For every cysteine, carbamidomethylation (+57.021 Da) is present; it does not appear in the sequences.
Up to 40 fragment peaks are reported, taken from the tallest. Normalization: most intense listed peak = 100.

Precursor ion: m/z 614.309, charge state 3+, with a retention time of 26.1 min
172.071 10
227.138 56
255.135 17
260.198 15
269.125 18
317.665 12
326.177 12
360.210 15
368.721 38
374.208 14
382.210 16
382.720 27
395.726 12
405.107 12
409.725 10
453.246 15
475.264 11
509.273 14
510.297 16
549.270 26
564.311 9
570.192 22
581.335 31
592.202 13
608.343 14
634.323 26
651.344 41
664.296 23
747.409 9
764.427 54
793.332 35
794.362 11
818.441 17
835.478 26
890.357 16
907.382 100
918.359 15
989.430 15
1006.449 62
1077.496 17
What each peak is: 260.198 [y2 +LK] | 549.270 [y4 +CE] | 664.296 [y5 +D] | 793.332 [y6 +E] | 907.382 [y7 +N] | 1006.449 [y8 +V] | 1077.496 [y9 +A] | 255.135 [b2 +[+26.0157]-DL] | 651.344 [b6] | 326.177 [b6^2+] | 764.427 [b7 +L] | 382.720 [b7^2+] | 835.478 [b8 +A] | 890.357 [y7-NH3] | 989.430 [y8-NH3] | 634.323 [b6-NH3] | 317.665 [b6-NH3^2+] | 747.409 [b7-NH3] | 374.208 [b7-NH3^2+] | 818.441 [b8-NH3] | 409.725 [b8-NH3^2+] | 227.138 [a2] | 172.071 [int. GN] | 269.125 [int. PGN] | 382.210 [int. PGNL] | 405.107 [int. EDC] | 453.246 [int. PGNLA]
Best match: [+26.0157]-DLKPGNLAVNEDCELK
Estimated confidence: 80%
Neutral mass: 1839.905 Da

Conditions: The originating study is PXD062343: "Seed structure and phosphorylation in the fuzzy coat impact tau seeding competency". Sample source (organism): Homo sapiens. Sample conditions: treatment: GSK3 beta + SAPK4 (MAPK13) + CK1 delta kinases. The digest was prepared with trypsin. MS/MS on Orbitrap Exploris 480, fragmentation by HCD.